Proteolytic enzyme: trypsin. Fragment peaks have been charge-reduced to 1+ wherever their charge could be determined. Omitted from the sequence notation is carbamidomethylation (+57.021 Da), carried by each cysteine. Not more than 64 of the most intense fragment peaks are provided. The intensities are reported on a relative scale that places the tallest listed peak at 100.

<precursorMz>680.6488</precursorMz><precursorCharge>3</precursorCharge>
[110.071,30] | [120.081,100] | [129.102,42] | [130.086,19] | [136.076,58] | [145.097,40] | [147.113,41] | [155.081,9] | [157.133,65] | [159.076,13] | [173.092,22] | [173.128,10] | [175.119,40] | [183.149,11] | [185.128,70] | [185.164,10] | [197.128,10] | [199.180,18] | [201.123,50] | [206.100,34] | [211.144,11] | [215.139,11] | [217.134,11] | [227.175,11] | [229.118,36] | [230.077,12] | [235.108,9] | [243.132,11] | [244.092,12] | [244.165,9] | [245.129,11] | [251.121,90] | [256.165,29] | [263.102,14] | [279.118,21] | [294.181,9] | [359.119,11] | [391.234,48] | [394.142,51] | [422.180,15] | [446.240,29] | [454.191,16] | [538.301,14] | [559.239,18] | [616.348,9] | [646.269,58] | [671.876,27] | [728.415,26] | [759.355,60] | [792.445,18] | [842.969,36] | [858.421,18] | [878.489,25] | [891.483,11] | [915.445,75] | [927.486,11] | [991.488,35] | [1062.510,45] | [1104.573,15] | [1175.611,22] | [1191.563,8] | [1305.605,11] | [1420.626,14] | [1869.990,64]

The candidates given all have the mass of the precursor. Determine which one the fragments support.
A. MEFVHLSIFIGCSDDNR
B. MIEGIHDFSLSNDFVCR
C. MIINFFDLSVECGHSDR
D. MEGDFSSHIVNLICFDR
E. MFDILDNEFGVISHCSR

E: MFDILDNEFGVISHCSR. Matching b and y ions: 2 for A, 2 for B, 2 for C, 1 for D and 13 for E.

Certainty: 0.99
Identified fragments: 110.071 (immonium H), 120.081 (immonium F), 175.119 (y(1)), 251.121 (a(2)), 279.118 (b(2)), 359.119 (internal-DNE), 394.142 (b(3)), 422.180 (y(3)), 559.239 (y(4)), 646.269 (y(5)), 759.355 (y(6)), 858.421 (y(7)), 915.445 (y(8)), 1062.510 (y(9)), 1191.563 (y(10)), 1305.605 (y(11)), 1420.626 (y(12))